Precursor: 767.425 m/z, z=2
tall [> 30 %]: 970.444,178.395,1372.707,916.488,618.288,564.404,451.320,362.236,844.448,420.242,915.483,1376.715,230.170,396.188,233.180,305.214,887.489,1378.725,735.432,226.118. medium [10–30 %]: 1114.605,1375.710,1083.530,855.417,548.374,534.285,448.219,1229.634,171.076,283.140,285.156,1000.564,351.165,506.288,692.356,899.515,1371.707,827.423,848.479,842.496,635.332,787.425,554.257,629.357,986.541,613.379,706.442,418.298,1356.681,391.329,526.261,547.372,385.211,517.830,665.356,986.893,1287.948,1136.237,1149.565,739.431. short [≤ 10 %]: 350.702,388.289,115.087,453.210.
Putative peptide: (tmtpro)-DNTGYDLK(tmtpro) (0.99)
Molecular formula: C55[13C]14H110N12[15N]4O22; Calculated monoisotopic mass: 1532.8332 Da; Backbone bonds with an ion: 7 of 7; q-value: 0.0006; Residues the ladder does not order: none
Assignments: 451.320 y1 | 564.404 y2 | 842.496 y4 | 899.515 y5 | 1000.564 y6 | 1114.605 y7 | 420.242 b1 | 534.285 b2 | 635.332 b3 | 692.356 b4 | 855.417 b5 | 970.444 b6 | 1083.530 b7 | 547.372 y2-NH3 | 506.288 a2 | 827.423 a5 | 305.214 intact tag

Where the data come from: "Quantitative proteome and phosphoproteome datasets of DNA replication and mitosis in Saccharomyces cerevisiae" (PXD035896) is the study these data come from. The sample was obtained from Saccharomyces cerevisiae. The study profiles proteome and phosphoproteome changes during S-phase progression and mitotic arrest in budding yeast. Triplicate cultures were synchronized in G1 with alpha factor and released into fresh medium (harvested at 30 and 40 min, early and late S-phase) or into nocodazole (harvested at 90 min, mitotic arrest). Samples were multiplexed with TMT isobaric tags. Cells harvested by centrifugation, rinsed with 20% TCA, digested, TMT-labelled and multiplexed; proteome and phosphopeptide-enriched fractions analysed on Orbitrap Fusion Lumos and Orbitrap Eclipse. The sample: strain: W303; material: cells; genotype: wild type; medium: YEPD (yeast extract, peptone, glucose); method: TMT isobaric labelling. Digest: trypsin. MS/MS fragmentation: HCD.